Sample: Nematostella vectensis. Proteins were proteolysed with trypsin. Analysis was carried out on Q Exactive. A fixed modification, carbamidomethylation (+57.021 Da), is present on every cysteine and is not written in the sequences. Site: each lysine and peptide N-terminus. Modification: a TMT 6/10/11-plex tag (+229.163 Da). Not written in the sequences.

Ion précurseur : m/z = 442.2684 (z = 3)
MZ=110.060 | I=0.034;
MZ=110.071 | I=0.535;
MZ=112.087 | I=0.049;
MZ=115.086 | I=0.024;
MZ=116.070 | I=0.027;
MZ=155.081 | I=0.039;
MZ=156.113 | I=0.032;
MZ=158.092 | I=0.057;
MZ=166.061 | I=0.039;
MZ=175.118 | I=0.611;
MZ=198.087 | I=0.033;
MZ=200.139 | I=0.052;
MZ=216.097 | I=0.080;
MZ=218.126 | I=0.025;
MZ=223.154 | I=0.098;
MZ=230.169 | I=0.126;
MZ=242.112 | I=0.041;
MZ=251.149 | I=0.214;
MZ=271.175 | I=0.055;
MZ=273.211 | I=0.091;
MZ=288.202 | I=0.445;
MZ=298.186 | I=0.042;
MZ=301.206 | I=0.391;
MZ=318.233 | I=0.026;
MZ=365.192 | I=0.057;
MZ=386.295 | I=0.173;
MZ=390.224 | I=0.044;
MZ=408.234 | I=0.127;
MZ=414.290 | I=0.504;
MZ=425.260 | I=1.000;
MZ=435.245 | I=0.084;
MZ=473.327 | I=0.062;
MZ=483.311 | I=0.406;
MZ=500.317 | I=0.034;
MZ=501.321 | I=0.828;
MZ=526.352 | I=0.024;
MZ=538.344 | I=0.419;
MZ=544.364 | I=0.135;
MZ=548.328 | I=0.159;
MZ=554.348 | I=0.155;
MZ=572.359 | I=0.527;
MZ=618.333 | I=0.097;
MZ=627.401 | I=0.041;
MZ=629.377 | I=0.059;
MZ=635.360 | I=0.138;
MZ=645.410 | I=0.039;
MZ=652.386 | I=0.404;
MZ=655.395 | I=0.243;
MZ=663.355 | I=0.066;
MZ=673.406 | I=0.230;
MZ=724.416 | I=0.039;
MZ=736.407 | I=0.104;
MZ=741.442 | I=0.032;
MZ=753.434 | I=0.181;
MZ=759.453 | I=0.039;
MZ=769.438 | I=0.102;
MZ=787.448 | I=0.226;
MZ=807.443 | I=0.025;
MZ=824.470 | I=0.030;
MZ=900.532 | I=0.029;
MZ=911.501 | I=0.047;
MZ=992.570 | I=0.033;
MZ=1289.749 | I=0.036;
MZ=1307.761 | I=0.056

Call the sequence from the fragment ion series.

The precursor appears at m/z 442.2684 with charge 3+; its neutral mass is 1323.783 Da.

y ions: C-terminus first, starting mass water plus a proton (19.018):
y1 175.118: +156.100 = R
y2 288.202: +113.084 = L/I
y3 425.260: +137.058 = H
y4 538.344: +113.084 = L/I
y5 652.386: +114.042 = N
y6 753.434: +101.048 = T
y7 824.470: +71.036 = A
y8 911.501: +87.031 = S
The gap from the last y ion to the whole peptide (MH+) is 413.29, which corresponds to a gap (could be A + L/I, after taking off the terminal +229.16, in either order)

Start at 1.007 (a proton) and follow the b series from the N-terminus:
b1 301.206: +300.199 = A with the terminal +229.16
b2 414.290: +113.084 = L/I
b3 501.321: +87.031 = S
b4 572.359: +71.038 = A
b5 673.406: +101.047 = T
b6 787.448: +114.042 = N
b7 900.532: +113.084 = L/I
Whole peptide (MH+, less water) minus the last b ion: 406.25 = a gap of unknown composition

The assignment is AISATNLHLR, and calculation gives its mass as 1323.783 Da. The mass differences alone cannot distinguish L from I.

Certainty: secure, 99%
Marked peaks: imm H = 110.071, imm R-NH3 = 112.087, y1-NH3 = 158.092, y1 = 175.118, int TN-H2O = 198.087, int TN = 216.097, int LH-CO = 223.154, intact tag = 230.169, int LH = 251.149, y2-NH3 = 271.175, a1 = 273.211, y2 = 288.202, b1 = 301.206, int NLH = 365.192, a2 = 386.295, y3-NH3 = 408.234, b2 = 414.290, y3 = 425.260, a3 = 473.327, b3-H2O = 483.311, b3 = 501.321, y4 = 538.344, a4 = 544.364, b4-H2O = 554.348, b4 = 572.359, y5-NH3 = 635.360, a5 = 645.410, y5 = 652.386, b5-H2O = 655.395, b5 = 673.406, y6-NH3 = 736.407, y6 = 753.434, a6 = 759.453, b6-H2O = 769.438, b6 = 787.448, y7-NH3 = 807.443, y7 = 824.470, b7 = 900.532, y8 = 911.501